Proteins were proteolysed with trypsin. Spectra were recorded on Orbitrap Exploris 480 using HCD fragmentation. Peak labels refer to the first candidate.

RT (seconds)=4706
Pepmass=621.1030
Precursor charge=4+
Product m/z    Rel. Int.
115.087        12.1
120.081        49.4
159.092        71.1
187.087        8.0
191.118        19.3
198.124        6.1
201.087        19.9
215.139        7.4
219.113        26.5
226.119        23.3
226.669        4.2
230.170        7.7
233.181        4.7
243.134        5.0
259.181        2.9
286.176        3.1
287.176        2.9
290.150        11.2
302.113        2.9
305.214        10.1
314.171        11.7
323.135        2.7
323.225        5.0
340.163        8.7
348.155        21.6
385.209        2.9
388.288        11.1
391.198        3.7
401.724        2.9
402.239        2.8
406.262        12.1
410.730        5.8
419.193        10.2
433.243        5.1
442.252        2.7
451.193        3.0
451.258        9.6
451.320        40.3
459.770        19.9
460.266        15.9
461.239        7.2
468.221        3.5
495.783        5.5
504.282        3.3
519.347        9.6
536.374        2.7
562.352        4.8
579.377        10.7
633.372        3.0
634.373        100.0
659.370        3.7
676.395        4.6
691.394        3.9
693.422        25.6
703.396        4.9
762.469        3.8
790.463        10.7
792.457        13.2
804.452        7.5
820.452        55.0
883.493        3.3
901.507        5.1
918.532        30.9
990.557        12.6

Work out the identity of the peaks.
y1 +K[TMTpro] at 451.320, y2 +Q at 579.377, y3 +N at 693.422, y5 +PQ at 918.532, y5^2 at 459.770, b1 +[TMTpro]-T at 406.262, b2 +I at 519.347, b3 +D at 634.373, b4 +W at 820.452, b6 +VA at 990.557, y2-NH3 at 562.352, y3-NH3 at 676.395, y4-NH3 at 804.452, y5-NH3^2 at 451.258, b5-H2O at 901.507, a4 at 792.457, int AF-CO at 191.118, int PQ-CO at 198.124, int AE at 201.087, int EI-CO at 215.139, int AF at 219.113, int PQ at 226.119, int EI at 243.134, int AFA at 290.150, int DW at 302.113, int AEI at 314.171, int PQN at 340.163, int FAE at 348.155, int AFAE at 419.193, int FAEI at 461.239, int PQNQ at 468.221, imm F at 120.081, imm W at 159.092, tag ion at 305.214

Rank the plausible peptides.
1) [TMTpro]-TIDWVAFAEIIPQNQK[TMTpro] (high)

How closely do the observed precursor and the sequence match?
The error is -3.8 ppm relative to the theoretical m/z of 621.1054.

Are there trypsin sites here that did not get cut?
None.

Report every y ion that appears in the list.
y1, y2, y3 and y5.